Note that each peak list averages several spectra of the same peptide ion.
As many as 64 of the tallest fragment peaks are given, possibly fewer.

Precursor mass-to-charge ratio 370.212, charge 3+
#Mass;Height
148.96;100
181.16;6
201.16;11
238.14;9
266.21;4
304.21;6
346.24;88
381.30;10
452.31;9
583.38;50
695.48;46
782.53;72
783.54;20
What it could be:
1) LAAASIHVNGR (prob. 90%)
Mods: none
Formula: C47H81N17O14
Matched intensity: 55%
Cleavages seen: 3 of 10
Matched peaks:
m/z 346.24: y(3)
m/z 782.53: y(7)
m/z 695.48: y(6)
m/z 783.54: y(7) isotope
m/z 238.14: b(3)-H2O

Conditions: The sample was prepared from Zea mays. Precursor fragmentation: HCD. The fragment scans are low resolution (about ±0.5 m/z).